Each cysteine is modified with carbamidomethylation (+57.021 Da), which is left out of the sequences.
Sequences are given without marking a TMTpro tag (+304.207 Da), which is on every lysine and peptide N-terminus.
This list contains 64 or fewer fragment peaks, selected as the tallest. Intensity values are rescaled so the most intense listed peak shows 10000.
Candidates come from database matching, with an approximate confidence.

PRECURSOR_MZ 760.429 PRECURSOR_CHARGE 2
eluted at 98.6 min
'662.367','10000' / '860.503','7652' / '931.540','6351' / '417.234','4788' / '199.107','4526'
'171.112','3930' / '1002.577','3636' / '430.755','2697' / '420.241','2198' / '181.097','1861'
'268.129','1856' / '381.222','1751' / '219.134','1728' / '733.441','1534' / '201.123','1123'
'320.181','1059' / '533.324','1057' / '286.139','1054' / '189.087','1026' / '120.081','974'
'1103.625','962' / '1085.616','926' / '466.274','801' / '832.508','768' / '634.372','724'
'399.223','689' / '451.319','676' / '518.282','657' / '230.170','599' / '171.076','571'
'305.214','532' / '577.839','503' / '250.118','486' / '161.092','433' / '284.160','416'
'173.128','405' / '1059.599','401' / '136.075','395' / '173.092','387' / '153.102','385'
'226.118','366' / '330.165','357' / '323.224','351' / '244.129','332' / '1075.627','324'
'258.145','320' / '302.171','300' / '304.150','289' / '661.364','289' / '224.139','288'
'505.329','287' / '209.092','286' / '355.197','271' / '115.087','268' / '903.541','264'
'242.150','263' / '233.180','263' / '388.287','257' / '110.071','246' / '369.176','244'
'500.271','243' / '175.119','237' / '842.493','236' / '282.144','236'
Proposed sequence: DLEVVAATPTSL [99%]
Mods: only the fixed ones
Elemental formula: C61[13C]7H115N13[15N]2O23
Calculated mass: 1518.8466 Da
Share of listed intensity explained: 80%
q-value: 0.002
Protein: Fibronectin (FN1, P02751)
Precursor neutral mass: 1518.843 Da
Order not shown by the fragments: S11-L12
Peak annotations: 662.367 (b3) | 860.503 (b5) | 931.540 (b6) | 417.234 (y4) | 199.107 (internal TP) | 171.112 (internal VA) | 1002.577 (b7) | 420.241 (b1) | 181.097 (internal TP-H2O) | 268.129 (internal PTS-H2O) | 219.134 (y2) | 201.123 (y2-H2O) | 320.181 (y3) | 533.324 (b2) | 286.139 (internal PTS) | 189.087 (internal TS) | 1103.625 (b8) | 1085.616 (b8-H2O) | 832.508 (a5) | 634.372 (a3) | 399.223 (y4-H2O) | 518.282 (y5) | 171.076 (internal TS-H2O) | 305.214 (cleaved tag) | 161.092 (internal TS-CO) | 173.092 (internal AT) | 226.118 (internal AAT-H2O) | 244.129 (internal AAT) | 1075.627 (a8) | 302.171 (y3-H2O) | 505.329 (a2) | 903.541 (a6) | 242.150 (internal VAA) | 500.271 (y5-H2O) | 842.493 (b5-H2O)

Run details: The biological material was derived from Homo sapiens. Proteins were cut into peptides with trypsin. The instrument was Orbitrap Exploris 480, and the fragmentation method was HCD.